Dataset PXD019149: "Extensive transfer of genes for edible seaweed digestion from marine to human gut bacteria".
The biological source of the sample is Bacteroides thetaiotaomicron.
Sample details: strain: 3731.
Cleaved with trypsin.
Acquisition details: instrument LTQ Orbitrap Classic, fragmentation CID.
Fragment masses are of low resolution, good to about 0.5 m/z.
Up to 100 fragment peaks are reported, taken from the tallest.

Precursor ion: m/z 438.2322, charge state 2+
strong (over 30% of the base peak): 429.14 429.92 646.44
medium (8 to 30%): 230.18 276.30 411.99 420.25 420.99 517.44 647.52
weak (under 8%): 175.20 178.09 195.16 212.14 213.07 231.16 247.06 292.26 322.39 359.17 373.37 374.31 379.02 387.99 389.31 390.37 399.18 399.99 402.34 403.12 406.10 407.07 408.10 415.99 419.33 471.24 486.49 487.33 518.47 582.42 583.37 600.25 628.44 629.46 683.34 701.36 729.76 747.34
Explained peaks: 175.20 y1 | 276.30 y2 | 389.31 y3 | 517.44 y4 | 646.44 y5 | 230.18 b2 | 359.17 b3 | 487.33 b4 | 600.25 b5 | 701.36 b6 | 628.44 y5-H2O | 212.14 b2-H2O | 429.14 parent-H2O(2+) | 390.37 y3 iso1 | 518.47 y4 iso1 | 647.52 y5 iso1
Top hit: TQEQLTR [0.99]
Chemical formula: C35H62N12O14; Monoisotopic mass: 874.4508 Da; Protein: Uncharacterized protein (GAN91_28050, A0A6I0T0T7); Residues: 144-150; Stretches of unproven order: T1-Q2